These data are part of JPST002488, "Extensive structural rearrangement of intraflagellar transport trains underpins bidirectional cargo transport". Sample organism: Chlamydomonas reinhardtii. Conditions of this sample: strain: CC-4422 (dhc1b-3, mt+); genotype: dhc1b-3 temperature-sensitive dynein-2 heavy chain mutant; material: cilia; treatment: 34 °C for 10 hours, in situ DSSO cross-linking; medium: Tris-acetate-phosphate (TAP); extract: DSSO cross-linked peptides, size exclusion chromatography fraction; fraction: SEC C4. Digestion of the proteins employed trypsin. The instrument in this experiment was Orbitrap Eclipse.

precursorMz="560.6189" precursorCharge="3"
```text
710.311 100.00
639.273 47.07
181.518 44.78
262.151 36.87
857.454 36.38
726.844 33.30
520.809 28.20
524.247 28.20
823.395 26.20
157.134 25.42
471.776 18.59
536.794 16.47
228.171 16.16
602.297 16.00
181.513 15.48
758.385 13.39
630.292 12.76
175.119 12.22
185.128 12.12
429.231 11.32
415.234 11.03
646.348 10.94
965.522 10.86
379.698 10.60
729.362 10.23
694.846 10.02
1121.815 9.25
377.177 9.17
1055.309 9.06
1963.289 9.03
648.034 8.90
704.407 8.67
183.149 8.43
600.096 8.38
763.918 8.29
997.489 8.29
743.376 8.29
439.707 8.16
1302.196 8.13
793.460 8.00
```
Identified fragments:
175.119 y1
262.151 y2
377.177 y3
524.247 y4
639.273 y5
710.311 y6
823.395 y7
726.844 y14²⁺
228.171 b2
758.385 b8
379.698 b8²⁺
857.454 b9
429.231 b9²⁺
694.846 y14-CH4SO²⁺
793.460 b9-CH4SO
157.134 internal-LA-CO
185.128 internal-LA
Match: VKPGTAGM[+15.9949]VLADFDSR
Confidence in the match: near certain, 99%
Monoisotopic mass: 1678.8349 Da | Explained intensity: 59% | Protein's organism: Chlamydomonas reinhardtii | Observed mass: 1678.835 Da | Stretches of unproven order: V1-K2, P3-M8